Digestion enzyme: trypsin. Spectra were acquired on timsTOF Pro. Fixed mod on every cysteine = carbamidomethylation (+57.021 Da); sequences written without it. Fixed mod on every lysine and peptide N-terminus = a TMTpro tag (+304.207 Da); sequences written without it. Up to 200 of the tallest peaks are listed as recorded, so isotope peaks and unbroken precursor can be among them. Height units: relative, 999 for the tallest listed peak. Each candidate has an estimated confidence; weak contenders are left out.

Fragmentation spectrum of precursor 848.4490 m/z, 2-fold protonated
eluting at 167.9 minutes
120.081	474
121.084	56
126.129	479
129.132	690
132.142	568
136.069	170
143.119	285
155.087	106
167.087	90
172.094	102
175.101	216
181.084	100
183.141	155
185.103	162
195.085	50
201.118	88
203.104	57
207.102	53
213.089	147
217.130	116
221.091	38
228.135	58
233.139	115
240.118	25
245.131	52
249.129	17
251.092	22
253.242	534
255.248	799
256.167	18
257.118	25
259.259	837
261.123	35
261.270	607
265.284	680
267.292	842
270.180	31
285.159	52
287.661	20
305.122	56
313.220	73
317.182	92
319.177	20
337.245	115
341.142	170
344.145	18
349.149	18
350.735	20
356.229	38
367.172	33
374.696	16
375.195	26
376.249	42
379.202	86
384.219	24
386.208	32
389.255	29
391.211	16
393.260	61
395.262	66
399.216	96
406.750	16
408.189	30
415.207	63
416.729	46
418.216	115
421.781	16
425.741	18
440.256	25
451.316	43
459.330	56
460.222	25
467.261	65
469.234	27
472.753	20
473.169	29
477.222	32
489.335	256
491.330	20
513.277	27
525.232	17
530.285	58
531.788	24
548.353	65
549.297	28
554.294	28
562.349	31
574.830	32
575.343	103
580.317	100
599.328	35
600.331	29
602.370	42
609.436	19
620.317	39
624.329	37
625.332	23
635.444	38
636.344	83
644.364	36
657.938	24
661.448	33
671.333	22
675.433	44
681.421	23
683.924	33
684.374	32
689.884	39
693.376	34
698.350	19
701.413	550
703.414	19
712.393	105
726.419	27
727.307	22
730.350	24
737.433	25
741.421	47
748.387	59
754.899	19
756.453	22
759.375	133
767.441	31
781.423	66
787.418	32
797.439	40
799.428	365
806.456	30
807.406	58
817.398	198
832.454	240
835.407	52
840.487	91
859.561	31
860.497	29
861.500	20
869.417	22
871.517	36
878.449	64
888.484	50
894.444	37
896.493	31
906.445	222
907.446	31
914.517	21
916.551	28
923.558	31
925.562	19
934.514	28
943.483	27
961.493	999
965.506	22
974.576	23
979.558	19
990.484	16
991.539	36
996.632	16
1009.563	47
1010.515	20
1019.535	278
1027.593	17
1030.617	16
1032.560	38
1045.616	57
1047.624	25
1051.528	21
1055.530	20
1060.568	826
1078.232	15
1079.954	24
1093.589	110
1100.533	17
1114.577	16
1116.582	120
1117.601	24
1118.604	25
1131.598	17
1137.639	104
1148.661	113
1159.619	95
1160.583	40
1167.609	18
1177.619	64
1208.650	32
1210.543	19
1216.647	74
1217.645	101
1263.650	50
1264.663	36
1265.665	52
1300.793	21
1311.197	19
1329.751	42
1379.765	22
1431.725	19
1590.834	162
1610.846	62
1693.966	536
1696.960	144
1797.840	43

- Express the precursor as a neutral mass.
  Applying (m/z − 1.00728) × 2 yields 1694.883 Da.

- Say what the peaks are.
  636.344 -> y(6); 376.249 -> b(1); 489.335 -> b(2); 701.413 -> b(4); 832.454 -> b(5); 961.493 -> b(6); 1060.568 -> b(7); 1159.619 -> b(8); 1216.647 -> b(9); 1329.751 -> b(10); 1590.834 -> b(12); 349.149 -> y(3)-18; 943.483 -> b(6)-18; 256.167 -> internal VVG; 270.180 -> internal VGL; 473.169 -> internal PDME; 120.081 -> imm. F; 126.129 -> tag reporter; 129.132 -> tag reporter; 132.142 -> tag reporter; 121.084 -> imm. F M+1; 1217.645 -> b(9) M+1

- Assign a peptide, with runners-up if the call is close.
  {"ALPDMEVVGLNFS": "99%"}